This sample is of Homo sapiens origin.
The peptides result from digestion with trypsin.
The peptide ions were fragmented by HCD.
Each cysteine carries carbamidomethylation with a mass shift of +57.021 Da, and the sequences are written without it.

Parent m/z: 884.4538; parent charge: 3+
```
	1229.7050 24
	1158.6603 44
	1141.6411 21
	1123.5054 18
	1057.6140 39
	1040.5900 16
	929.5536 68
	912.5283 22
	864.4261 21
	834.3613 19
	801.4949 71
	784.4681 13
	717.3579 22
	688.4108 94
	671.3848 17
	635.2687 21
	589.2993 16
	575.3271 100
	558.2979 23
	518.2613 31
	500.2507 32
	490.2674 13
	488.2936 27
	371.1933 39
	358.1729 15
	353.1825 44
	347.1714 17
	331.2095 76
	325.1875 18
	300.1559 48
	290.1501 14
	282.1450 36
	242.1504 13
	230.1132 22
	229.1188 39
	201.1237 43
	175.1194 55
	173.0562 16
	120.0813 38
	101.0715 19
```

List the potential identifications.
EVAAFAQFGSDLDAATQQLLSR[Deamidated]GVR
Confidence: firm, 99%

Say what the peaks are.
mz,ion
101.0715,imm Q
120.0813,imm F
175.1194,y1
201.1237,a2
229.1188,b2
230.1132,int. TQ
242.1504,int. QL
282.1450,b3-H2O
290.1501,int. AAF
300.1559,b3
331.2095,y3
347.1714,int. FAQ
353.1825,b4-H2O
358.1729,int. TQQ
371.1933,b4
488.2936,y4
490.2674,a5
500.2507,b5-H2O
518.2613,b5
558.2979,y5-NH3
575.3271,y5
589.2993,b6
671.3848,y6-NH3
688.4108,y6
717.3579,b7
784.4681,y7-NH3
801.4949,y7
864.4261,b8
912.5283,y8-NH3
929.5536,y8
1040.5900,y9-NH3
1057.6140,y9
1123.5054,b11
1141.6411,y10-NH3
1158.6603,y10
1229.7050,y11

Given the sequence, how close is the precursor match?
Calculated m/z 884.4523 implies an error of +1.7 ppm.

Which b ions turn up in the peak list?
b2, b3, b4, b5, b6, b7, b8 and b11.

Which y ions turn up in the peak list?
y1, y3, y4, y5, y6, y7, y8, y9, y10 and y11.

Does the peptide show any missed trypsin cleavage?
None.